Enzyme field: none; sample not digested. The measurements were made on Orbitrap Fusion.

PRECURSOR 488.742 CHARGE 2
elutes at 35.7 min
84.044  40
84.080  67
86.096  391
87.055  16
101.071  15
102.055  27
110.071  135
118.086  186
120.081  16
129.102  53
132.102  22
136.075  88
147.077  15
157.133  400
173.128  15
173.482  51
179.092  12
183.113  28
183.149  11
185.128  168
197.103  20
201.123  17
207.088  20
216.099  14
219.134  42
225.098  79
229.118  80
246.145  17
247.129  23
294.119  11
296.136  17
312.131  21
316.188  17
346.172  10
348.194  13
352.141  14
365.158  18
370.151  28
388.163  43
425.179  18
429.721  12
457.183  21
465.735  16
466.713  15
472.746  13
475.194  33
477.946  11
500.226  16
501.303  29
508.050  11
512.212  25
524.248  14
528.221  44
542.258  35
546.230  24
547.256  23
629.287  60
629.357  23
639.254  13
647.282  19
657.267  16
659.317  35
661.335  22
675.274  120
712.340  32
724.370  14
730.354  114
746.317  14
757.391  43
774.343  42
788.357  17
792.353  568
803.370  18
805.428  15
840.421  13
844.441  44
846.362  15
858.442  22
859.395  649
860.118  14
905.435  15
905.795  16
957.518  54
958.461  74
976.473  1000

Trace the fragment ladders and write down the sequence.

The precursor at m/z 488.742 with charge 2+ has a neutral mass of 975.469 Da.

y series from the C-terminal end, starting value H2O + H+ (19.018):
y1 118.086: +99.068 = V
y2 247.129: +129.043 = E
y(n) 542.258: +295.129 = a gap of unknown composition
y(n) 629.287: +87.029 = S
y(n) 792.353: +163.066 = Y
y(n) 905.435: +113.082 = L/I
Remaining mass between the last y ion and MH+: 71.04 = A

b ions in order from the N-terminus, measured from a proton (1.007):
b2 185.128: +184.121 = possibly A + L/I (order not shown)
b3 348.194: +163.066 = Y
b(n) 659.317: +311.123 = a gap of unknown composition
b(n) 730.354: +71.037 = A
b(n) 859.395: +129.041 = E
The gap from the last b ion to the whole peptide (MH+, less water) is 99.07, which corresponds to V

From b 659.317, y 542.258 and the neutral mass: 224.09 = possibly H + S (order not shown)

Sequence with mass gaps: ALYS(224.09 Da)AEV. Mass does not tell L from I, so L stands for either.

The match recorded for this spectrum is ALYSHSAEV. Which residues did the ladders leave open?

224.09 = HS (calculated 224.091)
Whole peptide: calculated 975.466 Da, measured 975.469.

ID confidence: 99%
Marked peaks:
84.044: Imm-E-H2O
86.096: Imm-L/I
102.055: Imm-E
110.071: Imm-H
118.086: y1
136.075: Imm-Y
157.133: a2
185.128: b2
197.103: internal SH-CO
207.088: internal SH-H2O
225.098: internal SH
229.118: y2-H2O
247.129: y2
294.119: internal SHS-H2O
296.136: internal HSA
312.131: internal SHS
348.194: b3
370.151: internal YSH-H2O
388.163: internal YSH
425.179: internal HSAE
475.194: internal YSHS
524.248: y5-H2O
542.258: y5
629.287: y6
659.317: b6
712.340: b7-H2O
730.354: b7
774.343: y7-H2O
792.353: y7
859.395: b8
905.435: y8
976.473: p